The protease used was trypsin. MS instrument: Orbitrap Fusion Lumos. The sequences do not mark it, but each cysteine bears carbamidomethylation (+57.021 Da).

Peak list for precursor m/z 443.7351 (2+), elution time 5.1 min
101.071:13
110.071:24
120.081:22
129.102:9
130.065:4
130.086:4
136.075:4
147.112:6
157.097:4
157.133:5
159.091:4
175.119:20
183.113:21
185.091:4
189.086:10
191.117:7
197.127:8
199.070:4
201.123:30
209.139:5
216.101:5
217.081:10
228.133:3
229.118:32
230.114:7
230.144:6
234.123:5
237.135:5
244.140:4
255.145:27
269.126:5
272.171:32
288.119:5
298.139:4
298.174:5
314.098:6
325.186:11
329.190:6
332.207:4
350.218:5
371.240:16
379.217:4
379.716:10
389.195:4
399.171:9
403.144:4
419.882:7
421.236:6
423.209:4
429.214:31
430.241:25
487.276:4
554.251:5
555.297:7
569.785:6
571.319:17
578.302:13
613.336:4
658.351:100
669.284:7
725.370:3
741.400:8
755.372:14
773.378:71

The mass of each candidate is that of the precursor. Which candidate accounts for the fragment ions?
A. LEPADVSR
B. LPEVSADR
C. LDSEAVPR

C, that is, LDSEAVPR.

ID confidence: 99%
Fragment assignments:
175.119: y1
189.086: SE-CO internal
197.127: VP internal
199.070: SE-H2O internal
201.123: a2
217.081: SE internal
229.118: b2
255.145: y2-NH3
272.171: y2
288.119: SEA internal
298.139: b3-H2O
371.240: y3
403.144: DSEA internal
571.319: y5
658.351: y6
755.372: y7-H2O
773.378: y7